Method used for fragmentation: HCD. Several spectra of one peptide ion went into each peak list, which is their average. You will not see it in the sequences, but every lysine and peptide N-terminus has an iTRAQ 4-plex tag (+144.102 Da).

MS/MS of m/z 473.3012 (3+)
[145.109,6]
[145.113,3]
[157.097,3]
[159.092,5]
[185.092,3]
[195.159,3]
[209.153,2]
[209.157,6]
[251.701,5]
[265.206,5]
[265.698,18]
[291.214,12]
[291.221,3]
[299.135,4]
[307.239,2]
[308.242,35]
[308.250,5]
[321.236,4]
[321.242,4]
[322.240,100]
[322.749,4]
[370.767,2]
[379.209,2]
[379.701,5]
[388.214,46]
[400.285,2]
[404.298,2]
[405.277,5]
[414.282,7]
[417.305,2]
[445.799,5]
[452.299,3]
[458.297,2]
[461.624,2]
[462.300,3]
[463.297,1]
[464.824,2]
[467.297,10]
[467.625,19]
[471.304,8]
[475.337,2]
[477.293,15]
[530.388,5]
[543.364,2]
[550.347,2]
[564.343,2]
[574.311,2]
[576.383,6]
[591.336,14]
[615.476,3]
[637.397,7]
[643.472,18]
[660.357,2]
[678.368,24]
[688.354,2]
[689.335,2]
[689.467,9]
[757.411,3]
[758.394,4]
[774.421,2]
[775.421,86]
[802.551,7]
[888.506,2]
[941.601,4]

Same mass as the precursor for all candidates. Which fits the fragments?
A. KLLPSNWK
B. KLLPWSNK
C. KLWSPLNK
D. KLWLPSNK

It's A: KLLPSNWK. Totals of matched b and y ions: 18 for A, 13 for B, 7 for C and 7 for D.

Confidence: firm
Explained peaks: 145.109 [intact tag], 157.097 [internal PS-CO], 159.092 [Imm-W], 185.092 [internal PS], 209.157 [b1++], 265.698 [b2++], 291.214 [y1+], 299.135 [internal PSN], 322.240 [b3++], 370.767 [b4++], 379.209 [y5-H2O++], 379.701 [y5-NH3++], 388.214 [y5++], 405.277 [b5-H2O++], 414.282 [b5++], 417.305 [b1+], 462.300 [b6-H2O++], 467.297 [parent-H2O+++], 467.625 [parent-NH3+++], 471.304 [b6++], 477.293 [y2+], 530.388 [b2+], 564.343 [b7++], 574.311 [y3-NH3+], 591.336 [y3+], 615.476 [a3+], 643.472 [b3+], 660.357 [y4-H2O+], 678.368 [y4+], 757.411 [y5-H2O+], 758.394 [y5-NH3+], 775.421 [y5+], 888.506 [y6+], 941.601 [b6+]